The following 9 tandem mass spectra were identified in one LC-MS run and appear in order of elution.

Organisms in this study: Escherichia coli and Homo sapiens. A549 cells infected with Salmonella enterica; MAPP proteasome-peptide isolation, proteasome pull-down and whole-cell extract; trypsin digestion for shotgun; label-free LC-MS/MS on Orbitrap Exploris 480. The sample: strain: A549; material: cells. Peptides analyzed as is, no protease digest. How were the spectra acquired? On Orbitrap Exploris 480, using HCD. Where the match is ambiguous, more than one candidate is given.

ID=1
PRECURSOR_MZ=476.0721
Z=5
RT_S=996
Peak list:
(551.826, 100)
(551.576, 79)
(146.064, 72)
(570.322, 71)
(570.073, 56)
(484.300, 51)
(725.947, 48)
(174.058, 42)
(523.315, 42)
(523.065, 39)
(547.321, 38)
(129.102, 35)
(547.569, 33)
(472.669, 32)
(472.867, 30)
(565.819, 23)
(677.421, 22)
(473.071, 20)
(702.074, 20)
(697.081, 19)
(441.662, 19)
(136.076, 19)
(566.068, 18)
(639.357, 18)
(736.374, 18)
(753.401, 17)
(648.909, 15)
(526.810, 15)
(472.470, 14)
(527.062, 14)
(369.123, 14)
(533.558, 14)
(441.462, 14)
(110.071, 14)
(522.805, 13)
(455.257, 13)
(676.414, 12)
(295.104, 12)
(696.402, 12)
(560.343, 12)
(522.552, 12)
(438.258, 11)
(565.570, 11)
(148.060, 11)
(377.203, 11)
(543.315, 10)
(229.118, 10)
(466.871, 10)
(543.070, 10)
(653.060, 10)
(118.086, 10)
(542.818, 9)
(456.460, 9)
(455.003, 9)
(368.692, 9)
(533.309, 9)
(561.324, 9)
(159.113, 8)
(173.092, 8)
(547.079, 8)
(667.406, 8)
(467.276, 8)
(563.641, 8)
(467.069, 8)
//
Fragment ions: 118.086 (y1), 560.343 (y5), 648.909 (y12++), 677.421 (y13++), 725.947 (y14++), 484.300 (y14+++), 697.081 (y20+++), 441.462 (y21^5), 174.058 (b1), 563.641 (b16+++), 229.118 (y2-H2O), 543.315 (y5-NH3), 146.064 (a1), 472.470 (parent-H2O^5), 472.669 (parent-NH3^5), 441.662 (y21^5 isotope), 472.867 (parent-NH3^5 isotope), 473.071 (parent-NH3^5 2nd isotope)
Peptide call: [Acetyl]-MNGKRPAEPGPARVGKKGKKEV
Estimated confidence: 90%
Lower-ranked matches: nothing close
Mods: acetylation on the N-terminus
Calculated mass: 2375.3220 Da
Intensity explained: 32%
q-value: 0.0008
Source protein: Prolyl 3-hydroxylase OGFOD1 (OGFOD1, Q8N543)
Organism: Homo sapiens

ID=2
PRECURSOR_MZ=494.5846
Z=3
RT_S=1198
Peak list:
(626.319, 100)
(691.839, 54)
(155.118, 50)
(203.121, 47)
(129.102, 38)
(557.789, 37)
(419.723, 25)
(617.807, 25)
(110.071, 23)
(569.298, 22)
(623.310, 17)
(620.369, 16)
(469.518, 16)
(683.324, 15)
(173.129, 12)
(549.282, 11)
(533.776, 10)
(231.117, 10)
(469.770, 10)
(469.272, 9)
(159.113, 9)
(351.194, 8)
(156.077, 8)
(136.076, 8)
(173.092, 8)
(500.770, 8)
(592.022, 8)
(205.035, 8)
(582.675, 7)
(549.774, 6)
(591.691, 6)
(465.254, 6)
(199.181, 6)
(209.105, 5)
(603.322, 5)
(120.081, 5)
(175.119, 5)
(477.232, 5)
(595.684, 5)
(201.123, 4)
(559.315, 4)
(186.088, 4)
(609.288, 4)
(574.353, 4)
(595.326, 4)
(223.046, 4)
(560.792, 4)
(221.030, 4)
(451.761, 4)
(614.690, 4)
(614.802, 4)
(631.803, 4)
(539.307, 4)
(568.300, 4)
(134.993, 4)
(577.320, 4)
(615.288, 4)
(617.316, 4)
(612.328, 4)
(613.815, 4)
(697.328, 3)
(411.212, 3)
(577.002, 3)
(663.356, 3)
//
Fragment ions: 156.077 (y1), 568.300 (y5), 419.723 (y7++), 477.232 (y8++), 533.776 (y9++), 569.298 (y10++), 626.319 (y11++), 691.839 (y12++), 231.117 (b2), 411.212 (y7-NH3++), 560.792 (y10-NH3++), 617.316 (y11-H2O++), 617.807 (y11-NH3++), 683.324 (y12-NH3++), 203.121 (a2), 186.088 (internal NA), 110.071 (immonium H)
Peptide call: VMNALDNRAARNH
Estimated confidence: 99%
Lower-ranked matches: nothing close
Mods: none
Calculated mass: 1480.7317 Da
Intensity explained: 47%
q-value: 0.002
Source protein: SUMO-activating enzyme subunit 2 (UBA2, Q9UBT2)
Organism: Homo sapiens

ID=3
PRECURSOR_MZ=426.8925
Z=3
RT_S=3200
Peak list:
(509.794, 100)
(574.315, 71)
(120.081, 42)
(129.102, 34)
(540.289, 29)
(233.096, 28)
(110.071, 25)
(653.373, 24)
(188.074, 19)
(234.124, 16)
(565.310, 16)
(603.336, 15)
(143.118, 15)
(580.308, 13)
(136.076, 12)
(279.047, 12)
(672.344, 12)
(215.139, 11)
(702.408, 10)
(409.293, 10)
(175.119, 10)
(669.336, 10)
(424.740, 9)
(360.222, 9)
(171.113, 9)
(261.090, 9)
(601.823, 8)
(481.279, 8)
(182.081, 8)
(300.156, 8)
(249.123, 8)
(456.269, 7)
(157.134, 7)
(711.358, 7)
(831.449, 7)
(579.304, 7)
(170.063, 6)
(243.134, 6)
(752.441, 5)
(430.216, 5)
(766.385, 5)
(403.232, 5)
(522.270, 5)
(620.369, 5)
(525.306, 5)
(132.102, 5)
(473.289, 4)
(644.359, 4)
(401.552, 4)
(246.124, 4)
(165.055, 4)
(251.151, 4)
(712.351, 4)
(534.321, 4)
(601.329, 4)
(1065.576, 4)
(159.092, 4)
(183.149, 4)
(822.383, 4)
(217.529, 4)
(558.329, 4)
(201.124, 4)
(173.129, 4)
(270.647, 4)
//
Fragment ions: 175.119 (y1), 473.289 (y4), 620.369 (y5), 360.222 (y6++), 424.740 (y7++), 481.279 (y8++), 509.794 (y9++), 574.315 (y10++), 261.090 (b2), 456.269 (y4-NH3), 603.336 (y5-NH3), 702.408 (y6-NH3), 831.449 (y7-NH3), 565.310 (y10-H2O++), 233.096 (a2), 143.118 (internal GL-CO), 171.113 (internal GL), 300.156 (internal EGL), 120.081 (immonium F)
Peptide call: MEGLEVFARAR
Estimated confidence: 99%
Lower-ranked matches: nothing close
Mods: none
Calculated mass: 1277.6550 Da
Intensity explained: 50%
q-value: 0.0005
Source protein: N-alpha-acetyltransferase 80 (NAA80, Q93015)
Organism: Homo sapiens
Probably mixed in: LEFLHANQVIHRDI [z=4] - 132.102 (y1), 243.134 (b2), 403.232 (y3), 540.289 (y4), 653.373 (y5), 752.441 (y6), 1065.576 (y9)

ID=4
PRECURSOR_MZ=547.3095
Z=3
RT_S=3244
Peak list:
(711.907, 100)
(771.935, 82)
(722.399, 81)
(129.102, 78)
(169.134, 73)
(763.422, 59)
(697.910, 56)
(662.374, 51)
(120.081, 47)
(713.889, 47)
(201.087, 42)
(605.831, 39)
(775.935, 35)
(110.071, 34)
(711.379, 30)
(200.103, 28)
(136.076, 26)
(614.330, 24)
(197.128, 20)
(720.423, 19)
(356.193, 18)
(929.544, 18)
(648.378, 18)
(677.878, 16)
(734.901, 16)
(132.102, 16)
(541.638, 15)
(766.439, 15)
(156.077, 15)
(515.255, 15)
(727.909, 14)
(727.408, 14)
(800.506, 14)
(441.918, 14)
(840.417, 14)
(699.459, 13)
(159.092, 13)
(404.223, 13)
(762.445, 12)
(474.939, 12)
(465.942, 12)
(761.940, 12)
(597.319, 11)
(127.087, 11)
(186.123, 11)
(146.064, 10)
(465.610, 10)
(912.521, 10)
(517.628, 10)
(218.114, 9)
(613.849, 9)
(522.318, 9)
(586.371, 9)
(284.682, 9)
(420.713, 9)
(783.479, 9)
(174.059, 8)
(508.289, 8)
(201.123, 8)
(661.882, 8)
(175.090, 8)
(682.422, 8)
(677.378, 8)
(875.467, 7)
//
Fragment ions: 218.114 (y2), 586.371 (y5), 699.459 (y6), 800.506 (y7), 929.544 (y8), 722.399 (y13++), 771.935 (y14++), 197.128 (b2), 711.379 (b7), 356.193 (b7++), 840.417 (b8), 420.713 (b8++), 605.831 (b11++), 662.374 (b12++), 711.907 (b13++), 775.935 (b14++), 200.103 (y2-H2O), 201.087 (y2-NH3), 682.422 (y6-NH3), 783.479 (y7-NH3), 912.521 (y8-NH3), 713.889 (y13-NH3++), 763.422 (y14-NH3++), 597.319 (b11-NH3++), 169.134 (a2), 541.638 (parent-NH3+++)
Peptide call: PVGRSVDETLRLVQA
Estimated confidence: 99%
Lower-ranked matches: nothing close
Mods: none
Calculated mass: 1638.9053 Da
Intensity explained: 57%
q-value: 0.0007

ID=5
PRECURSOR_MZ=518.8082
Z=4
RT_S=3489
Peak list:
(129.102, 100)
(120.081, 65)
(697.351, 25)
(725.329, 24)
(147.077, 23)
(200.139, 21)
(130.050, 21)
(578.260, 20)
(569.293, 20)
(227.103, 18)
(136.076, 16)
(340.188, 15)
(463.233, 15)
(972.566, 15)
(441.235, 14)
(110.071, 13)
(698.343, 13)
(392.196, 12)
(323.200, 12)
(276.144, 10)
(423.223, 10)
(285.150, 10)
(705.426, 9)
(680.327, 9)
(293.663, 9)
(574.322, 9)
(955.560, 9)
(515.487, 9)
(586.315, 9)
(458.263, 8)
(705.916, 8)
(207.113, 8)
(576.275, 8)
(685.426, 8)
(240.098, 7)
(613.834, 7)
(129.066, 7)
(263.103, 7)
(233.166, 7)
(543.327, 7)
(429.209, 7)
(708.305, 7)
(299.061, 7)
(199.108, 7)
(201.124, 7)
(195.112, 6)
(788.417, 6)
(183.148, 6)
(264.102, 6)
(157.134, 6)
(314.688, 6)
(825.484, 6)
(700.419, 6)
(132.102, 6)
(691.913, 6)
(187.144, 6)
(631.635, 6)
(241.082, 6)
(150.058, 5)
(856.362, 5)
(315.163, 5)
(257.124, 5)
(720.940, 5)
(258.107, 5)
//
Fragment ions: 147.077 (y1), 700.419 (y12++), 543.327 (y14+++), 972.566 (y17++), 129.102 (b2++), 574.322 (b5), 788.417 (b7), 705.426 (b13++), 129.066 (y1-H2O), 130.050 (y1-NH3), 257.124 (y2-H2O), 258.107 (y2-NH3), 955.560 (y8-NH3), 691.913 (y12-NH3++), 120.081 (immonium F)
Peptide call: KKTSEVDLAKPLVKFIQQ
Estimated confidence: 90%
Lower-ranked matches: nothing close
Mods: none
Calculated mass: 2071.2041 Da
Intensity explained: 38%
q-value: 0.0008
Source protein: Programmed cell death 6-interacting protein (PDCD6IP, Q8WUM4)
Organism: Homo sapiens
Probably mixed in: PELTQQMFDAKNM [z=3] - 150.058 (y1), 227.103 (b2), 264.102 (y2), 340.188 (b3), 392.196 (y3), 441.235 (b4), 463.233 (y4), 569.293 (b5), 578.260 (y5), 697.351 (b6), 725.329 (y6)

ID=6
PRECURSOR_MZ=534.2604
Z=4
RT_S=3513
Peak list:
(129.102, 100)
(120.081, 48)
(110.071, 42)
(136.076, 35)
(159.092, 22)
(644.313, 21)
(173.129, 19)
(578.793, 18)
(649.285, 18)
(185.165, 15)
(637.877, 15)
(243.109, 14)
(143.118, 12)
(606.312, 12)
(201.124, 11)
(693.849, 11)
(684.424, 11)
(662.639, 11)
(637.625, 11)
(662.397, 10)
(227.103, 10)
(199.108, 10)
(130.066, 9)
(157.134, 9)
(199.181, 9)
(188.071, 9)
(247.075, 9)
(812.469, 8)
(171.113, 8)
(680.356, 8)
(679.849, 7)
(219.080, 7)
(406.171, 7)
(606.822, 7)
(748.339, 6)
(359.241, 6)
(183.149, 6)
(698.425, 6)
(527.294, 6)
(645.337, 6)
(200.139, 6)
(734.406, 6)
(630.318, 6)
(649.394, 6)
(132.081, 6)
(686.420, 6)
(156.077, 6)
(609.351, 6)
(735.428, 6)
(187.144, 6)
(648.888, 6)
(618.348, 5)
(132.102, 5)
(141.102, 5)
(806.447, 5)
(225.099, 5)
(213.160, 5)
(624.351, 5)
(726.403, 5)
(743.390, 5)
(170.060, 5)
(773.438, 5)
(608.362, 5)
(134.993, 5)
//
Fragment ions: 243.109 (y2), 406.171 (y3), 748.339 (y6), 247.075 (b2), 578.793 (b10++), 644.313 (b11++), 693.849 (b12++), 225.099 (y2-H2O), 219.080 (a2), 110.071 (immonium H), 136.076 (immonium Y), 159.092 (immonium W)
Peptide call: DMLKQTGRPEMVVGWYHS
Estimated confidence: 90%
Lower-ranked matches: nothing close
Mods: none
Calculated mass: 2133.0136 Da
Intensity explained: 27%
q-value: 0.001
Source protein: 26S proteasome non-ATPase regulatory subunit 14 (PSMD14, O00487)
Organism: Homo sapiens

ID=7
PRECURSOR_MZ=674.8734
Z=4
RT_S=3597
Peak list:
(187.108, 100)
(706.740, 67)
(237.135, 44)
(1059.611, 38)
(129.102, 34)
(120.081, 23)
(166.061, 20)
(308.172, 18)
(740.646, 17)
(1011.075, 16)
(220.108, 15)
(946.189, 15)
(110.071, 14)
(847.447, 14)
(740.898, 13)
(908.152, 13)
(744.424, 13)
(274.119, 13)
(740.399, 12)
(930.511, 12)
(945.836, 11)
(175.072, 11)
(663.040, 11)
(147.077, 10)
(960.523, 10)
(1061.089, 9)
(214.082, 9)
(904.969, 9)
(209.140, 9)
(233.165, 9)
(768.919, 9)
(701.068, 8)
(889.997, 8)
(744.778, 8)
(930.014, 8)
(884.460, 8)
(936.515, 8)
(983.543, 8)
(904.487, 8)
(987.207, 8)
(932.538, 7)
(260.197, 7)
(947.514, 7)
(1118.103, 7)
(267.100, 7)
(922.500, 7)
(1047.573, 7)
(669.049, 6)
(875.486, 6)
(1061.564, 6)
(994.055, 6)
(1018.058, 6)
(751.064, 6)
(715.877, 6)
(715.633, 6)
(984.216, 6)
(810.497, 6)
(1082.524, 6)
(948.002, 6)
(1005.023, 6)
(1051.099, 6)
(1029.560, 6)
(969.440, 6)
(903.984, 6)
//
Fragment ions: 260.197 (y2), 810.497 (y13++), 1011.075 (y17++), 1059.611 (y18++), 706.740 (y18+++), 744.424 (y19+++), 175.072 (b2), 1051.099 (y18-NH3++), 214.082 (b3-H2O), 147.077 (a2), 110.071 (immonium H), 120.081 (immonium F)
Peptide call: SSGSFLPSANEHLKEDLNLRLKKL
Estimated confidence: 90%
Lower-ranked matches: nothing close
Mods: none
Calculated mass: 2695.4657 Da
Intensity explained: 26%
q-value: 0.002
Source protein: Glutaredoxin-3 (GLRX3, O76003)
Organism: Homo sapiens

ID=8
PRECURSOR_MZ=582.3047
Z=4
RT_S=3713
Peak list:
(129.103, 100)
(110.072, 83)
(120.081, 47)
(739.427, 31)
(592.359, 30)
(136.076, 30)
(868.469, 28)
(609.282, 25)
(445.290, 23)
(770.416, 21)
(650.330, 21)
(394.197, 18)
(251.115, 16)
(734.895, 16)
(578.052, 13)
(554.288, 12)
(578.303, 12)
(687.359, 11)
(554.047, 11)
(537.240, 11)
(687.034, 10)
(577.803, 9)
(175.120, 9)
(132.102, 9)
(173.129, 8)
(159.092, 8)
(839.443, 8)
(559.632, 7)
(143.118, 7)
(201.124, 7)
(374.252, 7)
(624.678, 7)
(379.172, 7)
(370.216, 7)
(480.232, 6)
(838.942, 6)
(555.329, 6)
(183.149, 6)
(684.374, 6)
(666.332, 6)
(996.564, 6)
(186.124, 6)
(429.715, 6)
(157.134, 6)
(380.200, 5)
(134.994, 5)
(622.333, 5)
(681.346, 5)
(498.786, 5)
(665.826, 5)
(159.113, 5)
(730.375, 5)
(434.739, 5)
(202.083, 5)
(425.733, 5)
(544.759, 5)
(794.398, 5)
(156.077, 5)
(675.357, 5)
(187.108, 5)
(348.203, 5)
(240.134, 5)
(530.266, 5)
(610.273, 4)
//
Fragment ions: 175.120 (y1), 374.252 (y3), 445.290 (y4), 592.359 (y5), 739.427 (y6), 370.216 (y6++), 868.469 (y7), 434.739 (y7++), 996.564 (y8), 498.786 (y8++), 555.329 (y9++), 684.374 (y11++), 734.895 (y12++), 770.416 (y13++), 838.942 (y14++), 559.632 (y14+++), 554.047 (y19++++), 251.115 (b2), 379.172 (b3), 537.240 (b5), 650.330 (b6), 394.197 (b7++), 429.715 (b8++), 544.759 (b10++), 609.282 (b11++), 665.826 (b12++), 794.398 (b14++), 425.733 (y7-H2O++), 622.333 (a6), 577.803 (parent-H2O++++), 578.052 (parent-NH3++++), 110.072 (immonium H), 120.081 (immonium F), 578.303 (parent-NH3++++ isotope), 666.332 (b12++ isotope), 839.443 (y14++ isotope)
Peptide call: [Acetyl]-AHQTGIHATEELKEFFAKAR
Estimated confidence: 99%
Lower-ranked matches: nothing close
Mods: acetylation on the N-terminus
Calculated mass: 2325.1866 Da
Intensity explained: 64%
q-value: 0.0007
Source protein: Twinfilin-2 (TWF2, Q6IBS0)
Organism: Homo sapiens

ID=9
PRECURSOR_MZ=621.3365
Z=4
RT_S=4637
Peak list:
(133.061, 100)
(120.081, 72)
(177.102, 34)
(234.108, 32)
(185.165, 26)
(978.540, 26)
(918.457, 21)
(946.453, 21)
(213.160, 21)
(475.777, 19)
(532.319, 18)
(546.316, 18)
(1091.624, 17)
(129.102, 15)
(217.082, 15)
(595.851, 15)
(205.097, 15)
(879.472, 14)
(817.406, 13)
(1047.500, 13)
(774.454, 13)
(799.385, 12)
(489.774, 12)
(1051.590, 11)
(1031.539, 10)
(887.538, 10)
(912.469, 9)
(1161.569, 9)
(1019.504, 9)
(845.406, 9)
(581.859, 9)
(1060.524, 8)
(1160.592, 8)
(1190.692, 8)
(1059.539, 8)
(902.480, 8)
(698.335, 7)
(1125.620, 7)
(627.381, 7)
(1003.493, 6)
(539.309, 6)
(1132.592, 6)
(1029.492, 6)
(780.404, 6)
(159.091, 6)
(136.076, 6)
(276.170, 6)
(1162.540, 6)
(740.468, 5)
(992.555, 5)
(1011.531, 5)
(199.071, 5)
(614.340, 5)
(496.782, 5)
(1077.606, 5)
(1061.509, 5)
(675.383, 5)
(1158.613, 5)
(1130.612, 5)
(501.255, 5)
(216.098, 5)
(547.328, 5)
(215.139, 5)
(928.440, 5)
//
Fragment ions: 133.061 (y1), 234.108 (y2), 205.097 (b2), 780.404 (b7), 879.472 (b8), 978.540 (b9), 489.774 (b9++), 1091.624 (b10), 546.316 (b10++), 1190.692 (b11), 595.851 (b11++), 1051.590 (b20++), 216.098 (y2-H2O), 217.082 (y2-NH3), 1130.612 (y21-H2O++), 177.102 (a2), 185.165 (internal VI-CO), 213.160 (internal VI), 215.139 (internal LT), 276.170 (internal FK), 501.255 (internal TGWR), 120.081 (immonium F), 159.091 (immonium W)
Peptide call: GFFKKGDVVIVLTGWRPGSGFTN
Estimated confidence: 90%
Lower-ranked matches: nothing close
Mods: none
Calculated mass: 2481.3169 Da
Intensity explained: 57%
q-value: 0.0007
Source protein: Pyruvate kinase PKM (PKM, P14618)
Organism: Homo sapiens